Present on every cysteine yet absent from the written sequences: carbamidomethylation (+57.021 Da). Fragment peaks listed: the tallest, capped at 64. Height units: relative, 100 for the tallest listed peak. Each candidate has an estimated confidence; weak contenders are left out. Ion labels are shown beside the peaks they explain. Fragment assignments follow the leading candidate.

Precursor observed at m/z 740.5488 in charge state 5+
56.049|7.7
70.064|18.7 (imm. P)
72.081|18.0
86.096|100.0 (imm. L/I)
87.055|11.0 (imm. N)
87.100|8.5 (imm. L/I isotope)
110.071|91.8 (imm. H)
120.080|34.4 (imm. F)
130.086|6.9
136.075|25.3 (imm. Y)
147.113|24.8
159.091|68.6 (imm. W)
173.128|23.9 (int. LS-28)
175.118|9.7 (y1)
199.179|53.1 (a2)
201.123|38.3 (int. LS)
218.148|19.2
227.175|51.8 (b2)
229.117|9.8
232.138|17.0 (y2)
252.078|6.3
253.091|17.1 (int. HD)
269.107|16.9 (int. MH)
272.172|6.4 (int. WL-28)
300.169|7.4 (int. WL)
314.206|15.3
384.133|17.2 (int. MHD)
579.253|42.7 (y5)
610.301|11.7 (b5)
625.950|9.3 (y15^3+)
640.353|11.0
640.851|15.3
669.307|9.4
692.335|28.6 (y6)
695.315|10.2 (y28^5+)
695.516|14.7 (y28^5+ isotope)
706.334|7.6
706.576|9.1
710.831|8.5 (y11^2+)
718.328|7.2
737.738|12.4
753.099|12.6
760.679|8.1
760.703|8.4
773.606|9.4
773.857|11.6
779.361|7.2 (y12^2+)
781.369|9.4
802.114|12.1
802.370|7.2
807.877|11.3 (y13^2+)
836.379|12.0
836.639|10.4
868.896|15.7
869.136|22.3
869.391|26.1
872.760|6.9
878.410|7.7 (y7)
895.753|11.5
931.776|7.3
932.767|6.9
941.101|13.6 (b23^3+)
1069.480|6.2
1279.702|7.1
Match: IIMHDPFAMRPFFGYNFGHYLEHWLSMEGR
Confidence in the match: fairly confident
Molecular formula: C174H240N44O41S3; Share of listed intensity explained: 67%; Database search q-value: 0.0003; Protein: Phosphoenolpyruvate carboxykinase [GTP], mitochondrial (PCK2, Q16822); Organism: Homo sapiens; Observed mass: 3697.708 Da

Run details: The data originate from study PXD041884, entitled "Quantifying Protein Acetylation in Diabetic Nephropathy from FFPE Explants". Species sampled: Homo sapiens. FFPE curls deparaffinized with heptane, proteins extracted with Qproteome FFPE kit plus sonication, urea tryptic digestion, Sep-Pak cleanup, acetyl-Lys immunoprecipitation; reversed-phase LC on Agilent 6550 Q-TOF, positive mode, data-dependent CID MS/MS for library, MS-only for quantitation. The protein sample was treated with trypsin for digestion. Precursors were fragmented using CID; instrument: 6550 iFunnel Q-TOF LC/MS.